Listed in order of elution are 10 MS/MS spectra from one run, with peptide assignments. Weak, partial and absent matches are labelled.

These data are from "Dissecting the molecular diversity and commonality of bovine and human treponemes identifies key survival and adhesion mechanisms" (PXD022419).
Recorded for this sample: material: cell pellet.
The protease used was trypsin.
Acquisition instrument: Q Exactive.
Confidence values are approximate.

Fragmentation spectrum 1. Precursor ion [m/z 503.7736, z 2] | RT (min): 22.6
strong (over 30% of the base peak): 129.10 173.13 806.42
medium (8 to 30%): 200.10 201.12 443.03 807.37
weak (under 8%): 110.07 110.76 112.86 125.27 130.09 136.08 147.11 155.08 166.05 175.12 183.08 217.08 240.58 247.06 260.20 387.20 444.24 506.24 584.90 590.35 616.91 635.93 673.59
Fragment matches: y1 (147.11), y2 (260.20), y5 (590.35), y7 (806.42), b2 (201.12), y1-H2O (129.10), y1-NH3 (130.09), a2 (173.13), internal-SE (217.08), internal-SDKL (444.24)
First choice: SLSESDKLK - more likely than not

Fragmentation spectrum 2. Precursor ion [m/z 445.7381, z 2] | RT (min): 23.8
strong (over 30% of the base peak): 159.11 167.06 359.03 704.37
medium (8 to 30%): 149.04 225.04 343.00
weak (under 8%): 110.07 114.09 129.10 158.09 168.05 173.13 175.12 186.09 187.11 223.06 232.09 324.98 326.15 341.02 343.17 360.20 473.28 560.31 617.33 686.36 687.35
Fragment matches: y1 (175.12), y6 (617.33), y7 (704.37), b2 (187.11), y1-NH3 (158.09), y7-H2O (686.36), y7-NH3 (687.35), a2 (159.11)
First choice: VSSLTGGNR - about even

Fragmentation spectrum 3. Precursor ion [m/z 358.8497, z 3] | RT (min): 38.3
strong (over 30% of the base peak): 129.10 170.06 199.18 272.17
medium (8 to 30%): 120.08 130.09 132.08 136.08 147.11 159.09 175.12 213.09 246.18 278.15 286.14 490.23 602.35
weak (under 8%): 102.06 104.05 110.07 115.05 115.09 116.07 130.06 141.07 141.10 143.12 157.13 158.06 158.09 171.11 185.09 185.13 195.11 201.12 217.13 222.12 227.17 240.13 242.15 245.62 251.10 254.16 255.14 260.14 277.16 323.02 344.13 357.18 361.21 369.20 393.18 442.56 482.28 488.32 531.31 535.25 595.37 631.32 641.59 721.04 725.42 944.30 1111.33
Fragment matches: nothing assigned
First choice: unknown

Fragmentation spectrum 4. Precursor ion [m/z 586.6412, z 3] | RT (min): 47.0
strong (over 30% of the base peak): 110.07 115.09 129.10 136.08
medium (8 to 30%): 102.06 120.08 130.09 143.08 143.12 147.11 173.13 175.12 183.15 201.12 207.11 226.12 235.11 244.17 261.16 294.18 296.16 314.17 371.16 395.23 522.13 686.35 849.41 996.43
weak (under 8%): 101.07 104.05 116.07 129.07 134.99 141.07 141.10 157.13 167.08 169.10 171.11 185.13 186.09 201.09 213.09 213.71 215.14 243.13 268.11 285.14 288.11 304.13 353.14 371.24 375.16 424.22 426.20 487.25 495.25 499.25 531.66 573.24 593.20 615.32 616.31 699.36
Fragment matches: y1 (147.11), y2 (294.18), y3 (395.23), y5 (615.32), y6 (686.35), y7 (849.41), b2 (201.12), b7 (699.36), y1-H2O (129.10), y1-NH3 (130.09), a2 (173.13), internal-PASD (371.16), imm. F (120.08), imm. Y (136.08)
First choice: VTKPASDPIYAGYTFK - almost certain

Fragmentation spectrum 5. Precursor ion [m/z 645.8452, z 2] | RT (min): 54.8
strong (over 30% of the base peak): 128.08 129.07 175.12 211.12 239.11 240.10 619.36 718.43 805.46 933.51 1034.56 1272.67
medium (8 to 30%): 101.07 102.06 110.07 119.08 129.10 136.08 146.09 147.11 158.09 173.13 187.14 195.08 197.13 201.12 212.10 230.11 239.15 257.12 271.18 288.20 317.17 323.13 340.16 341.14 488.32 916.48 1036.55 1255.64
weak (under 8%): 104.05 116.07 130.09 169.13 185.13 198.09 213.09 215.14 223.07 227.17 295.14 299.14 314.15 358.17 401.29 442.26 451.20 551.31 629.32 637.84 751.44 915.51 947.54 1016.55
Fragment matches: nothing assigned
First choice: not identified

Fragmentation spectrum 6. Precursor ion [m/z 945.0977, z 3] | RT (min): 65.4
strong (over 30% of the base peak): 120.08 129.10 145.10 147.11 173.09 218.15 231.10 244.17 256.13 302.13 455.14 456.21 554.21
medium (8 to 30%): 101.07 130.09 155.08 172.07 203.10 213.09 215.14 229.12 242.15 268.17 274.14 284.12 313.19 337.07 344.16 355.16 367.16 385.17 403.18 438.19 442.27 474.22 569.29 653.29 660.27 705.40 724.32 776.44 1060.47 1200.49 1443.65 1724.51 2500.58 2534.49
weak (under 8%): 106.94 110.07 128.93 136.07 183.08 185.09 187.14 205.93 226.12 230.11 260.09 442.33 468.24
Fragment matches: nothing assigned
First choice: none found

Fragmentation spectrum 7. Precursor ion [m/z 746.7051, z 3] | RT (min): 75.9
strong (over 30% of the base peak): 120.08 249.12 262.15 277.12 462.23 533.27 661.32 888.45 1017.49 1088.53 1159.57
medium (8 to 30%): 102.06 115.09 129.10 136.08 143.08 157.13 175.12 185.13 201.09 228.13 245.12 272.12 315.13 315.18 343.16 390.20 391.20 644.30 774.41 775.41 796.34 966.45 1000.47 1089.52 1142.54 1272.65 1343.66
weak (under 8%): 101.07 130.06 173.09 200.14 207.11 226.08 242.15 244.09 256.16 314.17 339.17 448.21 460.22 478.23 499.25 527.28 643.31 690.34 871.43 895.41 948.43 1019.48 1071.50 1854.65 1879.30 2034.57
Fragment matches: nothing assigned
First choice: unidentified
Some peaks fit a peptide that may have been co-isolated: FELAYNGVAIAAENLQAAESR (3+, m/z 746.38): y1 (175.12), y2 (262.15), b2 (277.12), b3 (390.20), y3 (391.20), y4 (462.23), y5 (533.27), y6 (661.32), y7 (774.41), y8 (888.45), y10 (1088.53), y11 (1159.57), y12 (1272.65)

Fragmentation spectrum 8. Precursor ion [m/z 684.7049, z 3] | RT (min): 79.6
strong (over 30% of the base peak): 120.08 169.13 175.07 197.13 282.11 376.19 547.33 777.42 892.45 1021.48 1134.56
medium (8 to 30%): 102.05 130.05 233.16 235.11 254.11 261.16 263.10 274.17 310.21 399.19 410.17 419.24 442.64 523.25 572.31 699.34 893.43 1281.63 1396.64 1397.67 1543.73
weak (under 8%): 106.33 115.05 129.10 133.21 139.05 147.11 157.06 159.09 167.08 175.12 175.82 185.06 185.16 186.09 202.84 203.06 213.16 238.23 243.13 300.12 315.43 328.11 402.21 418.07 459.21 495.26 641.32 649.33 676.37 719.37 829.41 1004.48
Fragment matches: nothing assigned
First choice: unassigned

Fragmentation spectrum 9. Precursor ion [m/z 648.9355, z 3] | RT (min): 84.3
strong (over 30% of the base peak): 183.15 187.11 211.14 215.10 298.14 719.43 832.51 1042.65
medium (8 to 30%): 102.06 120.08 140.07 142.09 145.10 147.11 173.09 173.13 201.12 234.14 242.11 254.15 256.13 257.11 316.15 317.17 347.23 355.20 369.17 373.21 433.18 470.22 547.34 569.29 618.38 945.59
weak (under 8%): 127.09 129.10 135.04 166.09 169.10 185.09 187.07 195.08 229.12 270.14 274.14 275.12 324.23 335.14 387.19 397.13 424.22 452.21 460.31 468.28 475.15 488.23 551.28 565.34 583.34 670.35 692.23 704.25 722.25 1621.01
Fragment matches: nothing assigned
First choice: unidentified
Some peaks fit a peptide that may have been co-isolated: DVTATVESVPLITASILSK (3+, m/z 648.70): y1 (147.11), b2 (215.10), y2 (234.14), b3 (316.15), y3 (347.23), b4 (387.19), y4 (460.31), y5 (547.34), y6 (618.38), y7 (719.43), y8 (832.51), y10 (1042.65)

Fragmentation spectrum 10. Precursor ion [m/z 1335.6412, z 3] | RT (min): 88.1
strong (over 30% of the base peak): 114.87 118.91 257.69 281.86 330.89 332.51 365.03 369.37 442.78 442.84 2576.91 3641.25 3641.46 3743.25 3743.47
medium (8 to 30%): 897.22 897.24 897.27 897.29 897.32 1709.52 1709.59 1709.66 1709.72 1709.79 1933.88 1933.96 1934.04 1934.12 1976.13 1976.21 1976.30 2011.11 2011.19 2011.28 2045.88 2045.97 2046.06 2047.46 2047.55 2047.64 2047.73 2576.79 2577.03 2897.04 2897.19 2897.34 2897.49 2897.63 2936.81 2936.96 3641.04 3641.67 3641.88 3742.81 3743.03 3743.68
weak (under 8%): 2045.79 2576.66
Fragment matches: nothing assigned
First choice: unidentified